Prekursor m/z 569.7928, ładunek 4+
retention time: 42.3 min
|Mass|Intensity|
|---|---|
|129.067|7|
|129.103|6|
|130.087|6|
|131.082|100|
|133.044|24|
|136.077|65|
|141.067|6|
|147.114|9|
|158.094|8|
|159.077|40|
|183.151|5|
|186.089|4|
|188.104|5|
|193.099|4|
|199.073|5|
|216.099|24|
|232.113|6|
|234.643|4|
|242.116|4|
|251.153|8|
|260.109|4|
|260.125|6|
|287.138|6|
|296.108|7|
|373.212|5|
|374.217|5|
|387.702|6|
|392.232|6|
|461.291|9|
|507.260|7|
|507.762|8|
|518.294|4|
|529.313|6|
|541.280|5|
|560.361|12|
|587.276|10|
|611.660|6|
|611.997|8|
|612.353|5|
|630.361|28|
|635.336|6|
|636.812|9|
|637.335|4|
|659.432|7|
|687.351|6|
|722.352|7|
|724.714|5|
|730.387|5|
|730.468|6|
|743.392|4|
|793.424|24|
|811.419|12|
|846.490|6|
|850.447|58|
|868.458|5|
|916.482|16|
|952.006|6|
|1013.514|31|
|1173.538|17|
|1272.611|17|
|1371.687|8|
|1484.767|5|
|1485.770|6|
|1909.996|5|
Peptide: SATNAPLHLVVC[+57.0215]YGYTRPEK (99%)
Mods: carbamidomethylation on C12
Calculated monoisotopic mass: 2275.1419 Da
Backbone bonds with an ion: 17 of 19
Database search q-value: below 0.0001
Measured neutral mass: 2275.142 Da
Residues the ladder does not order: P6-L7, P18-E19
Fragment matches:
131.082 a2
136.077 immonium Y
850.447 y7
159.077 b2
1013.514 y8
630.361 y5
133.044 immonium C(cam)
216.099 int TN
793.424 y6
1173.538 y9
1272.611 y10
916.482 y15 2+
560.361 int PLHLV
811.419 y13 2+
587.276 y9 2+
461.291 int PLHL
636.812 y10 2+
147.114 y1
158.094 int NA-CO
1371.687 y11
251.153 int LH
507.762 y8 2+ 13C
507.260 y8 2+
659.432 int PLHLVV
232.113 int VC[+57.0215]-CO
287.138 int ATN
130.087 y1-NH3
387.702 b8-H2O 2+
129.103 y1-H2O
952.006 y16 2+
260.125 b3
529.313 y4
1485.770 y12 13C
141.067 b2-H2O
730.387 y19 3+
1484.767 y12
188.104 int TN-CO
612.353 y5-H2O
373.212 y3
541.280 y13 3+
186.089 int NA
260.109 int VC[+57.0215]
242.116 b3-H2O
637.335 b7-H2O

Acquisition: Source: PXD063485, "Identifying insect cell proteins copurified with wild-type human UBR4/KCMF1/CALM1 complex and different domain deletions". organism=Trichoplusia ni. Experimental condition: strain: High Five cells; material: purified recombinant human UBR4/KCMF1/CALM1 complex with copurified insect proteins; extract: HisTrap affinity and size-exclusion purification. The protein sample was treated with trypsin for digestion. Run on Orbitrap Exploris 480, fragmented with HCD.